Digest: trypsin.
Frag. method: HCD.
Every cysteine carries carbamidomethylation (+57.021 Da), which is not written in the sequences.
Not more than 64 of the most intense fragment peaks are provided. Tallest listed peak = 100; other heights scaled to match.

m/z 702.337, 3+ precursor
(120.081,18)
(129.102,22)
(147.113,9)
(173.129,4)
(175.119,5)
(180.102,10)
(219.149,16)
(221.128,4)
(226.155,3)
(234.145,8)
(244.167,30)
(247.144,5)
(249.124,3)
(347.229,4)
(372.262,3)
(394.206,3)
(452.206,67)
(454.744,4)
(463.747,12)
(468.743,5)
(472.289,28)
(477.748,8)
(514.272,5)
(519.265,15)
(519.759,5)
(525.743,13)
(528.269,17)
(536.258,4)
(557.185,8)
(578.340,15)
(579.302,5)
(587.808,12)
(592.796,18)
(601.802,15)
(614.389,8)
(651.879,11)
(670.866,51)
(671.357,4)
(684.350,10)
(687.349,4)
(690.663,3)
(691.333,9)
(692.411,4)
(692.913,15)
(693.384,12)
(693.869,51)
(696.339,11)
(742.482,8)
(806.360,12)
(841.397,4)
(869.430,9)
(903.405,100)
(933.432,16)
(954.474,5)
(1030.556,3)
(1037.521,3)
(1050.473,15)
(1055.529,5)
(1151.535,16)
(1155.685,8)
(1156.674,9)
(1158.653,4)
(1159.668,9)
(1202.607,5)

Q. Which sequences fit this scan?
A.
  IM[Oxidation]NHKNSLTFPDDNDISK (prob. 0.99)

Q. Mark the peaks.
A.
- 120.081: F immonium
- 129.102: y1-H2O
- 147.113: y1
- 221.128: int(TF-CO)
- 234.145: y2
- 249.124: int(TF)
- 347.229: y3
- 452.206: y8++
- 468.743: b8-H2O++
- 477.748: b8++
- 519.265: b9-H2O++
- 519.759: b9-NH3++
- 525.743: y9++
- 528.269: b9++
- 557.185: int(PDDND)
- 592.796: b10-H2O++
- 601.802: b10++
- 691.333: y6
- 696.339: precursor-H2O+++
- 806.360: y7
- 841.397: b7
- 903.405: y8
- 954.474: b8
- 1037.521: b9-H2O
- 1050.473: y9
- 1055.529: b9
- 1202.607: b10